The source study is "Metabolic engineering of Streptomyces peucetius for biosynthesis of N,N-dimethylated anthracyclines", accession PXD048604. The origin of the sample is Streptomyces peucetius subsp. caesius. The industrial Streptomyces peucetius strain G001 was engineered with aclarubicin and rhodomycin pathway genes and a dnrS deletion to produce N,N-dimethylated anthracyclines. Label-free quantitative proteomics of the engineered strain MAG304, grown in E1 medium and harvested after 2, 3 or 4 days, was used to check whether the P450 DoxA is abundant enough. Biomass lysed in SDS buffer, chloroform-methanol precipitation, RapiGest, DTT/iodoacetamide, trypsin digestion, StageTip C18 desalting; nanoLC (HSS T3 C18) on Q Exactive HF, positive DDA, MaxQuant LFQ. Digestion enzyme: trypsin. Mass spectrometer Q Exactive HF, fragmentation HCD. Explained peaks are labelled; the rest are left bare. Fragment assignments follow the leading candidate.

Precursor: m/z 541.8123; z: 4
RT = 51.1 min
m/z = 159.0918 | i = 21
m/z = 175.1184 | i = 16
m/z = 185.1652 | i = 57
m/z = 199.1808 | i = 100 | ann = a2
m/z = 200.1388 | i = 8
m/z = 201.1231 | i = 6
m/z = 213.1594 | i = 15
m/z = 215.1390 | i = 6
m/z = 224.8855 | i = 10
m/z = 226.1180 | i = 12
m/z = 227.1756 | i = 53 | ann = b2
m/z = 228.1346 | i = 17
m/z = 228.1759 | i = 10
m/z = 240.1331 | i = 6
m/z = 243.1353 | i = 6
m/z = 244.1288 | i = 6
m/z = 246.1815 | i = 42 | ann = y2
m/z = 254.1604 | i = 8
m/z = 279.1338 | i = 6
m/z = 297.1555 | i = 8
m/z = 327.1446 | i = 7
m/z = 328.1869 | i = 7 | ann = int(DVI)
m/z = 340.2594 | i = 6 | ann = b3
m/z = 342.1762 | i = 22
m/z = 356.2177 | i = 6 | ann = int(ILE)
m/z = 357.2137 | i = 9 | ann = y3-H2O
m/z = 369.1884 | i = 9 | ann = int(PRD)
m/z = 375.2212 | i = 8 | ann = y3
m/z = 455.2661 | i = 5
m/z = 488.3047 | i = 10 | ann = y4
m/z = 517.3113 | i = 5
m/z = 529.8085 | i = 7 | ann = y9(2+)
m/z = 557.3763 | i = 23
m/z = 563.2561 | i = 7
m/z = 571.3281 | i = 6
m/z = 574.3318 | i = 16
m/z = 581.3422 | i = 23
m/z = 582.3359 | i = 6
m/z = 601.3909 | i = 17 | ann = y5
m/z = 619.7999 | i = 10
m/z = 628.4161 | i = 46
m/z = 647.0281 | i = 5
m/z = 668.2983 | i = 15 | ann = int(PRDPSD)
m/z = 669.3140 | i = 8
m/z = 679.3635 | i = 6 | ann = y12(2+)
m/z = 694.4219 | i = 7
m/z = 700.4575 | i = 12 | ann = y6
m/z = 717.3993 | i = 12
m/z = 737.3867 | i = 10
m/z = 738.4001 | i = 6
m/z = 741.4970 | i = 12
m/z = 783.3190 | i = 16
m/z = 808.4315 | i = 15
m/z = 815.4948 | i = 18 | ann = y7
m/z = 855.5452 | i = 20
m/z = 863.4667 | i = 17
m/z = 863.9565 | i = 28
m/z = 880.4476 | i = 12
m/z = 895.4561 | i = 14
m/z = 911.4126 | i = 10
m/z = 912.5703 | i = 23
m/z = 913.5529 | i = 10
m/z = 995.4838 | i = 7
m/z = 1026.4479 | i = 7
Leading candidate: LLLVPRDPSDDKDVILEVK
Probability correct: 0.99
Modified residues: none
Formula: C97H166N24O31
Calculated mass: 2163.2151 Da
Precursor mass error: +2.3 ppm
Explained intensity: 34%
Cleavages seen: 10 of 18
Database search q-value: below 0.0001
Organism: Streptomyces peucetius
Observed mass: 2163.220 Da
Order not shown by the fragments: V4-D7, P8-D10, D11-K12, V18-K19